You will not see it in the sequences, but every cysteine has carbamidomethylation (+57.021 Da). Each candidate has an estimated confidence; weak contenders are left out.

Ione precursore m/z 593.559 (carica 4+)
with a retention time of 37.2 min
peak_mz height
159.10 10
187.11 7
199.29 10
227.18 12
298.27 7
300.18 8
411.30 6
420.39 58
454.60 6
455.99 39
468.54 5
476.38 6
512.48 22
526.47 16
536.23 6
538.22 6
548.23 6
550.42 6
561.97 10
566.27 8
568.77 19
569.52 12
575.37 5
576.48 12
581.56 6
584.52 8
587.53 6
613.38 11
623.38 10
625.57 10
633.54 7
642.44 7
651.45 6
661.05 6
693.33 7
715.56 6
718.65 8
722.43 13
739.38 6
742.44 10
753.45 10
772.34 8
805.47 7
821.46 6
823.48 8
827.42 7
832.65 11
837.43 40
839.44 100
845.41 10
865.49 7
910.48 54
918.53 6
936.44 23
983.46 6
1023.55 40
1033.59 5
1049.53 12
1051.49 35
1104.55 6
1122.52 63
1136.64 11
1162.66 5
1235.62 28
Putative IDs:
1) DAIEHGVDVDALLLAPEHLSEK: 0.99
Elemental formula: C104H167N27O36 | Calculated monoisotopic mass: 2370.2067 Da | Bonds covered: 15 of 21 | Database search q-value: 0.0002 | Observed mass: 2370.207 Da | Stretches of unproven order: D1-A2, E4-H5, V7-D8, L19-K22
Labelled peaks: y7 = 839.44 | b11 = 1122.52 | y7²⁺ = 420.39 | y8 = 910.48 | b8 = 837.43 | y9 = 1023.55 | y8²⁺ = 455.99 | b10 = 1051.49 | b12 = 1235.62 | b9 = 936.44 | y9²⁺ or y14³⁺ = 512.48 | y10²⁺ = 568.77 | b10²⁺ = 526.47 | b7 or b14-H2O²⁺ = 722.43 | y10 = 1136.64 | y5 = 613.38 | y11²⁺ = 625.57 | y6 = 742.44 | a2 = 159.10 | b6 = 623.38 | b11²⁺ = 561.97 | b5 = 566.27 | b3 = 300.18 | y13²⁺ = 718.65 | b2 = 187.11 | y7-H2O = 821.46 | b5-H2O = 548.23 | y4 = 476.38 | y12²⁺ = 661.05 | b9-H2O = 918.53

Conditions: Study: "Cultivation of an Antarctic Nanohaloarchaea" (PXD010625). Recorded for this sample: run type: fraction series; organism: Candidatus Nanohaloarchaeum antarcticus with Halorubrum lacusprofundi (enrichment co-culture); material: cells (whole cell protein extract); extract: SDS-PAGE gel slice, in-gel trypsin digest; fraction: gel slice below 52 kDa. Proteolysis: trypsin. Acquired on Orbitrap Fusion Lumos. The fragment scans are low resolution (about ±0.5 m/z).